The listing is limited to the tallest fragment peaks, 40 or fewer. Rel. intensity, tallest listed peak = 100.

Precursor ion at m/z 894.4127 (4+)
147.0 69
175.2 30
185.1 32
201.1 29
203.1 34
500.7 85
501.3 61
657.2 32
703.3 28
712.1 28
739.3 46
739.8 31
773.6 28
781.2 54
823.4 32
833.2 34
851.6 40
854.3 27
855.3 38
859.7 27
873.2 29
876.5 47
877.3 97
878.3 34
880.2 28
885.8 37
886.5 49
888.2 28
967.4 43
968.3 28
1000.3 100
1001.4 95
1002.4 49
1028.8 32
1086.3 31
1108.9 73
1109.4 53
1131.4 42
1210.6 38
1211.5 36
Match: IPQDSIAEIYNQWEEQGM[+15.9949]ESPLPAEDDNAIR (0.60)
Observed mass: 3573.622 Da
Peaks accounted for: 175.2: y1, 500.7: y9(2+), 703.3: y6, 854.3: b8, 880.2: y16(2+), 967.4: b9, 968.3: b9 iso1, 1000.3: y9, 1210.6: y11, 1211.5: y11 iso1

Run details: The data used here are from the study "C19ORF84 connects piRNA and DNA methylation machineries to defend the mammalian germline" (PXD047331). Material from Mus musculus was analysed. Digestion was done with trypsin. Fragmentation was carried out by HCD, with Orbitrap Fusion Lumos as the instrument. Low-resolution MS/MS; allow 0.5 m/z on fragment masses.